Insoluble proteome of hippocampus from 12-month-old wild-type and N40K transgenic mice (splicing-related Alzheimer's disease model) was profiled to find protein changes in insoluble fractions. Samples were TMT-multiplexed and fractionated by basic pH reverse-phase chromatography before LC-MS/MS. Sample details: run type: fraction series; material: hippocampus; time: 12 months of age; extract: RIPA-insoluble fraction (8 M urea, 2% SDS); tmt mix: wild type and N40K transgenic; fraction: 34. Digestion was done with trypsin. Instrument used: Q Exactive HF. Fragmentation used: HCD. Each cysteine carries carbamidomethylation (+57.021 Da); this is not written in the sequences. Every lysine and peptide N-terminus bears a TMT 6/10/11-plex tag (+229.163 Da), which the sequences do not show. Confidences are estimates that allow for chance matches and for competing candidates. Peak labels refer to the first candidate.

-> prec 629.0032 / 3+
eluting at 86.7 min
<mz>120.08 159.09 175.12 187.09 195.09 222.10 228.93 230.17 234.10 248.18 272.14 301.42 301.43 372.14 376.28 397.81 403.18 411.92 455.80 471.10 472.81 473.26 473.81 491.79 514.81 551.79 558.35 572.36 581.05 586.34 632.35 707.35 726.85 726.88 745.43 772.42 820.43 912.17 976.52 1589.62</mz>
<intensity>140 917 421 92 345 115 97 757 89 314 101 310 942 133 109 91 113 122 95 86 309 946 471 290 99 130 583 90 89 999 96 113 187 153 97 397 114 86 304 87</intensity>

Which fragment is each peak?
159.09 [Imm-W], 175.12 [y1], 195.09 [HG internal], 230.17 [tag ion], 272.14 [y2-NH3], 403.18 [y3-NH3], 473.26 [b3], 558.35 [a4], 586.34 [b4], 707.35 [y6], 772.42 [b5], 820.43 [y7], 976.52 [y9]

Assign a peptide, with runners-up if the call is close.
{"DAGLWHGVLTSVMNR": 0.99}

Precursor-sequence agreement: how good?
Calculated m/z: 629.0032; error: -0.1 ppm.

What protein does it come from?
Disco-interacting protein 2 homolog A (Dip2a, Q8BWT5), residues 512 to 526.